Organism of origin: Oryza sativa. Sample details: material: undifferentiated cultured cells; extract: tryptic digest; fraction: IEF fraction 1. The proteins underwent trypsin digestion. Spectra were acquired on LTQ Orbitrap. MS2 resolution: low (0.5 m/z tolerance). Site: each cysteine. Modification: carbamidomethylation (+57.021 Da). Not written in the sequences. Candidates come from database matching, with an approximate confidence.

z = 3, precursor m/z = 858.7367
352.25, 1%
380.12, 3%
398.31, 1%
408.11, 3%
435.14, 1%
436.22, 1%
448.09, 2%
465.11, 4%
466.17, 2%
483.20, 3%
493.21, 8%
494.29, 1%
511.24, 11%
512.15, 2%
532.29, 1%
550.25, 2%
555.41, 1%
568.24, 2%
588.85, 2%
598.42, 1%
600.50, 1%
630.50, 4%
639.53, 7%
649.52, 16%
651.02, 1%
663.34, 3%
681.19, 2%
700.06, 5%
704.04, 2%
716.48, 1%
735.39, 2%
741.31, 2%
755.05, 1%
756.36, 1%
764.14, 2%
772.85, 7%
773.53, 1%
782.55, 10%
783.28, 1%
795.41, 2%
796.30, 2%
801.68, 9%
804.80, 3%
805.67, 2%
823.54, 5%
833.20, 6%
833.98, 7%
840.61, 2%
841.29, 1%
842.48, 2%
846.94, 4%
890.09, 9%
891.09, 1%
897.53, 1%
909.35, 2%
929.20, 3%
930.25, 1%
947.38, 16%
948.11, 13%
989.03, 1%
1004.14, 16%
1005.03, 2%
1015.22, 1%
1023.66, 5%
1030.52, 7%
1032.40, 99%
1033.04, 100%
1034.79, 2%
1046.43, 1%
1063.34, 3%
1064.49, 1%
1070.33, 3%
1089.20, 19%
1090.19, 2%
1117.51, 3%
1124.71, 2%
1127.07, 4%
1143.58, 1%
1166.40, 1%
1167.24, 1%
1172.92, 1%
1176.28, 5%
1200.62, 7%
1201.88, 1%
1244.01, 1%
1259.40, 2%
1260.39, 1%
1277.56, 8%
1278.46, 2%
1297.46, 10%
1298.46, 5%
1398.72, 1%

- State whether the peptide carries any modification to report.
  No reportable modification.

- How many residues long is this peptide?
  Length: 24 residues.

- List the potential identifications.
  GDGPAIGIDLGTTYSCVGVWQHDR
Assignment confidence: high, 99%
Next best: nothing close

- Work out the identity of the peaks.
  741.31 is y5 | 840.61 is y6 | 804.80 is y13 2+ | 890.09 is y15 2+ | 947.38 is y16 2+ | 1004.14 is y17 2+ | 1032.40 is y18 2+ | 1089.20 is y19 2+ | 1124.71 is y20 2+ | 782.55 is y21 3+ | 801.68 is y22 3+ | 511.24 is b6 | 1200.62 is b23 2+ | 380.12 is b5-H2O | 493.21 is b6-H2O | 663.34 is b8-H2O | 494.29 is b6-H2O 13C | 512.15 is b6 13C

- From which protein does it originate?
  Os03g0276500 protein (Os03g0276500, A3AGK4), residues 5 to 28.

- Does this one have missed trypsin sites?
  No missed cleavages.